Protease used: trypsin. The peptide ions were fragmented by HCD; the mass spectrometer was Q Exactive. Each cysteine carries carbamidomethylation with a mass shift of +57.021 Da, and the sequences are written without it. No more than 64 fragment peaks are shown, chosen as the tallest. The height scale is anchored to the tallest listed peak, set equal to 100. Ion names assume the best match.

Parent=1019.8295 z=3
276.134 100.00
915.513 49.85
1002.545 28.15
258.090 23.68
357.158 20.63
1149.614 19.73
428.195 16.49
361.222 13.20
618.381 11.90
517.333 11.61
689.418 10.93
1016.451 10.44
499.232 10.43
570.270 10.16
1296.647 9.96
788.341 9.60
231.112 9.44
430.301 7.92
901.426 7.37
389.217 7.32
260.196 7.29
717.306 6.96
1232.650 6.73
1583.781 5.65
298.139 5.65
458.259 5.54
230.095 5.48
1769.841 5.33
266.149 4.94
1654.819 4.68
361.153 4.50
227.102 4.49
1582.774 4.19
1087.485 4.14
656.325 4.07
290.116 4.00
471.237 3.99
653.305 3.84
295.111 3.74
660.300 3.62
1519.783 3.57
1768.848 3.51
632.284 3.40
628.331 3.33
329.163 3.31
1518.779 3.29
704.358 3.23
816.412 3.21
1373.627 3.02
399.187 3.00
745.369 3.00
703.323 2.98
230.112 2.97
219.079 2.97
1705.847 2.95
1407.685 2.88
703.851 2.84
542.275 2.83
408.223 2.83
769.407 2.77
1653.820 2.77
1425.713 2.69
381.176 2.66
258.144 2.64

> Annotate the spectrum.
b3 = 276.134 | y9 = 915.513 | y10 = 1002.545 | internal PC = 258.090 | internal PCV = 357.158 | y11 = 1149.614 | internal PCVA = 428.195 | a4 = 361.222 | y6 = 618.381 | y5 = 517.333 | y7 = 689.418 | internal PCVAA = 499.232 | internal PCVAAA = 570.270 | y12 = 1296.647 | y4 = 430.301 | b4 = 389.217 | y2 = 260.196 | y12-64 = 1232.650 | y15 isotope = 1583.781 | internal PEA = 298.139 | y9(2+) = 458.259 | internal PC-28 = 230.095 | y17 isotope = 1769.841 | y16 isotope = 1654.819 | internal AAAM(+15.99) = 361.153 | internal PE = 227.102 | y15 = 1582.774 | internal AAM(+15.99) = 290.116 | internal M(+15.99)F = 295.111 | y15-64 isotope = 1519.783 | y17 = 1768.848 | y15-64 = 1518.779 | y13-18(2+) isotope = 704.358 | b8 = 816.412 | internal PEAT = 399.187 | b7 = 745.369 | internal TQ = 230.112 | internal AM(+15.99) = 219.079 | y13-17 = 1407.685 | y13-18(2+) = 703.851 | y16 = 1653.820 | internal SGL = 258.144

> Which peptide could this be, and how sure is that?
GFAIPCVAAAM(+15.99)ALDAGTQM(+15.99)FSPEATSGLIK - high, 99%

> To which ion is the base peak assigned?
That's b3 at m/z 276.134, in other words the first 3 residues (GFA), charge 1+.

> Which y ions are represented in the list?
y2, y4, y5, y6, y7, y9, y10, y11, y12, y15, y16 and y17.

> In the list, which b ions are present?
b3, b4, b7 and b8.